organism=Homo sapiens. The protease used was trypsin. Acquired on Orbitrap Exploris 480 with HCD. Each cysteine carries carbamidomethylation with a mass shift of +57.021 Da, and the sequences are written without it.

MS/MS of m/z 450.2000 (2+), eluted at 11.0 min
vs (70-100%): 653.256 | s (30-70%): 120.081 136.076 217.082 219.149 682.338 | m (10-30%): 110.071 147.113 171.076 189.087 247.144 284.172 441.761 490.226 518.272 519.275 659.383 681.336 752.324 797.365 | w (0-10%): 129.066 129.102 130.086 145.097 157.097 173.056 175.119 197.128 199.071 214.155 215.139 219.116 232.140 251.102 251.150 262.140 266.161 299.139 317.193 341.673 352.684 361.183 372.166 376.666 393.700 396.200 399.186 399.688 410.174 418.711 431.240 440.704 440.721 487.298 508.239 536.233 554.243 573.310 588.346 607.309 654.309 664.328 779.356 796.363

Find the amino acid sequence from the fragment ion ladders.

The neutral mass of the precursor (m/z 450.2000, 2+) is 898.385 Da.

Take water plus a proton (19.018) as the start and read the y series from the C-terminus:
y1 175.119: +156.101 = R
y2 232.140: +57.021 = G
y3 361.183: +129.043 = E
y4 490.226: +129.043 = E
y5 653.256: +163.030 = M(+31.99)
y6 752.324: +99.068 = V
Delta (MH+ - last y): 147.07 = F

b series, N-terminal residue first, counted from a proton (1.007):
b2 247.144: +246.137 = maybe F + V; order not shown
b3 410.174: +163.030 = M(+31.99)

Peptide: FVM[Dioxidation]EEGR | calculated mass: 898.385 Da.

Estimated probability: 90%
Ion assignments: 175.12 = y1, 232.14 = y2, 361.18 = y3, 490.23 = y4, 653.26 = y5, 752.32 = y6, 376.67 = y6++, 247.14 = b2, 410.17 = b3, 219.15 = a2, 120.08 = immonium F